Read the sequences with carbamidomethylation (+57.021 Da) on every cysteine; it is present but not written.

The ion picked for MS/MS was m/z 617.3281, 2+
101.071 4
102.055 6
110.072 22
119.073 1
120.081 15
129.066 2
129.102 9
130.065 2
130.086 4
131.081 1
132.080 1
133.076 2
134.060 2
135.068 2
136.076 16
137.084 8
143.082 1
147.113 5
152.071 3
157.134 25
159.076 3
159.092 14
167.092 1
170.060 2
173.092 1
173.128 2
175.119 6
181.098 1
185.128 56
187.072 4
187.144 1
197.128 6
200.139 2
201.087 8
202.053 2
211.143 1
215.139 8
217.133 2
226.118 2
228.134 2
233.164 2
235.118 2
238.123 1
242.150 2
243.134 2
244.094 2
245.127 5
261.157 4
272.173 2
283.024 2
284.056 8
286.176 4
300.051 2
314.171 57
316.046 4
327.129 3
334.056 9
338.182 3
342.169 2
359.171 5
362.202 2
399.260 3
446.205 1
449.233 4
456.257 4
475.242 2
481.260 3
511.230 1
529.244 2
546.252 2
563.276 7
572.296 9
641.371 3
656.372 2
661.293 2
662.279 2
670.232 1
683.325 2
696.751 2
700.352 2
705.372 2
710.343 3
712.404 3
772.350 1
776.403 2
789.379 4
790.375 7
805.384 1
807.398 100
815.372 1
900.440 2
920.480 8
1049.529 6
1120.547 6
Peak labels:
immonium E 102.06
immonium F 120.08
y1-H2O 129.10
y1-NH3 130.09
y1 147.11
a2 157.13
internal AE-CO 173.09
b2 185.13
internal AE 201.09
internal IP 211.14
internal EI-CO 215.14
internal PF-CO 217.13
internal EI 243.13
internal PF 245.13
y2 261.16
a3 286.18
b3 314.17
internal PFN 359.17
y3 362.20
internal PFNS 446.21
y4 449.23
y5-NH3 546.25
y5 563.28
internal PFNSTN 661.29
y6 710.34
y7-H2O 789.38
y7-NH3 790.38
y7 807.40
y8 920.48
y9 1049.53
y10 1120.55
Rank 1: LAEIPFNSTNK (tentative, 50%); else IAEIPFNSTNK (tentative, 50%)
Mass alone cannot separate the I and L versions.
Precursor neutral mass: 1232.642 Da

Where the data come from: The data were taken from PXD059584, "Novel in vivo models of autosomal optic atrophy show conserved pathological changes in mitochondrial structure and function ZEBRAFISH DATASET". The biological material was derived from Danio rerio. Sample conditions: material: larval heads. Peptides were generated by digestion with trypsin. For these measurements the instrument was Q Exactive. Peaks come from MaxQuant's processed lists, in which most multiply charged fragments are given as 1+.